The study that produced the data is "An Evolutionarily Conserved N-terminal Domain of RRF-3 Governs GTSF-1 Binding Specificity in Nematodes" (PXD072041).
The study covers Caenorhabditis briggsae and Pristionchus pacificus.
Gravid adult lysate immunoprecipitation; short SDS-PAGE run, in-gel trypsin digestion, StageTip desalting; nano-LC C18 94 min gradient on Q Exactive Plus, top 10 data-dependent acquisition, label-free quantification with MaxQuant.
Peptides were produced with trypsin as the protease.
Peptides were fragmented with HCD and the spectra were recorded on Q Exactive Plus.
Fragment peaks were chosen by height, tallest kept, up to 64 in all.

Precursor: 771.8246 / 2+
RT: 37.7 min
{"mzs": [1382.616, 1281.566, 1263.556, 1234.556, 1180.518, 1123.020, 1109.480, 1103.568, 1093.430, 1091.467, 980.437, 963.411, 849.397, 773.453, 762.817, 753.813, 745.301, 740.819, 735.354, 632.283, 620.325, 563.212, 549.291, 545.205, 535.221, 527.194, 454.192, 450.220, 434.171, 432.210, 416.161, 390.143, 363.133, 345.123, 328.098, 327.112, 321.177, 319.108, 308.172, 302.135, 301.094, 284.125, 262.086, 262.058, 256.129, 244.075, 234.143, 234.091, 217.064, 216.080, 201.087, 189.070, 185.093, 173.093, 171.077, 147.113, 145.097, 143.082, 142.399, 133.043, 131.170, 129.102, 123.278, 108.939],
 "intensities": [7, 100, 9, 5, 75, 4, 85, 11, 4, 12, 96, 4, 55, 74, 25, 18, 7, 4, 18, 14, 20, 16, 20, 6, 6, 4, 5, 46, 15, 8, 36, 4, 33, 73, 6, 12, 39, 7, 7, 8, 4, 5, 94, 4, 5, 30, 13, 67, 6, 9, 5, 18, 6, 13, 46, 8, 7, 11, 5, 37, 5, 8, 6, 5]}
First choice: C[Carbamidomethyl]TTAEMNDAVESSK (prob. 0.99)
Mods: carbamidomethylation on C1; Chemical formula: C59H99N17O27S2; Precursor error: +0.6 ppm; Matched intensity: 79%; Cleavages seen: 13 of 13; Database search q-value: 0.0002; Measured neutral mass: 1541.635 Da; Order not shown by the fragments: none
Peak labels:
129.102: y1-18
133.043: a1
145.097: int. TA-28
147.113: y1
173.093: int. TA
201.087: int. AE
234.091: a2
234.143: y2
244.075: b2-18
262.086: b2
284.125: int. TAE-18
302.135: int. TAE
321.177: y3
345.123: b3-18
363.133: b3
416.161: b4-18
432.210: y4-18
434.171: b4
450.220: y4
535.221: a5
545.205: b5-18
549.291: y5
563.212: b5
620.325: y6
632.283: y12-18^2
735.354: y7
762.817: parent-18^2
849.397: y8
963.411: y9-17
980.437: y9
1091.467: y10-18
1093.430: b10
1109.480: y10
1180.518: y11
1263.556: y12-18
1281.566: y12
1382.616: y13